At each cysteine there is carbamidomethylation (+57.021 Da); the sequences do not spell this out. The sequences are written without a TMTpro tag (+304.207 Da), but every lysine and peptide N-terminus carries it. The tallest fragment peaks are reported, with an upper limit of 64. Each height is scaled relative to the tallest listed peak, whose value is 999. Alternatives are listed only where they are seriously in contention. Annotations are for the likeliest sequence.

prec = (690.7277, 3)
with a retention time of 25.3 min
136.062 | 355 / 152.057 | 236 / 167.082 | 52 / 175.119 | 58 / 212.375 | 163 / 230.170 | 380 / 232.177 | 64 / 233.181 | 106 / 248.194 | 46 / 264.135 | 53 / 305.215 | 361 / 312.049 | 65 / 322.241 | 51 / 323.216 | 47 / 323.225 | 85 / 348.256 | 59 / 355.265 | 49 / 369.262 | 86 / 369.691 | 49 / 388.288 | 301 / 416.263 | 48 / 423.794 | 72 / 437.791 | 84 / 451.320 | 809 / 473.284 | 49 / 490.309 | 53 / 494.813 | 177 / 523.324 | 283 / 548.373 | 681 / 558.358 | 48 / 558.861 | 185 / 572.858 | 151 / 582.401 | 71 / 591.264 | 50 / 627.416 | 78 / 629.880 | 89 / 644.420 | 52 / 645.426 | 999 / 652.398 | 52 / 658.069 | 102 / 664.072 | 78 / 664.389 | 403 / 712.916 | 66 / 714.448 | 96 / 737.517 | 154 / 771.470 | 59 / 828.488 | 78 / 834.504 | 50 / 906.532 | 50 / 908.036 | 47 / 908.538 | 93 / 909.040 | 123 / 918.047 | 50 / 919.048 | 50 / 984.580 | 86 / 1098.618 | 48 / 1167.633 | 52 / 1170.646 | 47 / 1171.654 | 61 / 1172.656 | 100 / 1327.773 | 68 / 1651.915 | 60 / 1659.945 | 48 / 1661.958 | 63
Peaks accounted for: tag ion at 305.215 | y3++ at 323.216 | b1++ at 369.262 | b2++ at 437.791 | y1+ at 451.320 | b3++ at 494.813 | b4++ at 523.324 | y2+ at 548.373 | b5++ at 572.858 | y3-H2O+ at 627.416 | b7++ at 629.880 | y3+ at 645.426 | prec-H3PO4+++ at 658.069 | b8-H3PO4++ at 664.389 | b9-H3PO4++ at 712.916 | y4-H3PO4+ at 714.448 | b1+ at 737.517 | y5-H3PO4+ at 771.470 | y6-H3PO4+ at 828.488 | y8-H3PO4+ at 984.580 | y9-H3PO4+ at 1098.618 | b8-H3PO4+ at 1327.773
Rank 1: KHNGVGGS[Phospho]PPK
Confidence in the match: 99%
Could also be: n/a
Mods: phosphorylation on S8
Formula: C70[13C]21H152N19[15N]6O26P
Precursor mass error: +0.4 ppm
Intensity explained: 57%
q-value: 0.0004
Protein: Paired amphipathic helix protein Sin3a (Sin3a, Q60520)
Organism: Mus musculus
Order taken from the database: none

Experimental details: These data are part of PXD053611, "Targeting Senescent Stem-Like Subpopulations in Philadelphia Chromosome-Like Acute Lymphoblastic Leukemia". The sample under study is from Mus musculus. The sample: run type: fraction series; material: leukemia cells from xenograft; health: CRLF2-rearranged Ph-like B-cell acute lymphoblastic leukemia; treatment: ruxolitinib in vivo; extract: TiO2 phosphopeptide enrichment; mixed channels: ruxolitinib 0, 3, 7, 28, 56 days in two xenograft models; fraction: 11. Digestion of the proteins employed trypsin. The peptide ions were fragmented by HCD; the mass spectrometer was Q Exactive HF.